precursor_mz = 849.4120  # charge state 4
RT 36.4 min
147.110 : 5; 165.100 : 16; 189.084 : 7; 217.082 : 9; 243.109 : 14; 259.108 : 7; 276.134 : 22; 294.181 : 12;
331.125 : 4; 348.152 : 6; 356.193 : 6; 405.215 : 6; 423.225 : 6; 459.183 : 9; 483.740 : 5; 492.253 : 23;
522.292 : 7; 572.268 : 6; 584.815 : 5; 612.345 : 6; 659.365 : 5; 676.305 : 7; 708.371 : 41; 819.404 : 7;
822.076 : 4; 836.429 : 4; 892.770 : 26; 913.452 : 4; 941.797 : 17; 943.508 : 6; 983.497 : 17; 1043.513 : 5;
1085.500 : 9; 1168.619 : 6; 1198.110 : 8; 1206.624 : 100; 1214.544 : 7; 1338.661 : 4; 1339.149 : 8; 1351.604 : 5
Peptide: SENQLFPDAIGHHIQGVTVHEGDWDSHGAIK
Certainty: fairly confident
Precursor error: +1.8 ppm
Backbone bonds with an ion: 12 of 30
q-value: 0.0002
Order not shown by the fragments: S1-E2, P7-D8, A9-H12, H13-V19, G22-D23, W24-D25, S26-K31
Interpreted peaks: 217.08 b2 | 331.13 b3 | 356.19 int(NQL) | 459.18 b4 | 572.27 b5 | 612.35 y6 | 676.31 y12^2 | 822.08 y23^3 | 892.77 y25^3 | 913.45 y8 | 941.80 y26^3 | 1043.51 y19^2 | 1085.50 y10 | 1214.54 y11 | 1338.66 y25^2 | 1351.60 y12

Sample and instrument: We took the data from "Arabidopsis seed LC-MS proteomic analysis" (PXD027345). Origin (species): Arabidopsis thaliana. Experimental condition: strain: Columbia-0; material: germinating seeds; genotype: wild type; extract: total protein, chloroform/methanol precipitation, tryptic digest. Peptides were generated by digestion with trypsin. For these measurements the instrument was Q Exactive HF and fragmentation was done by HCD.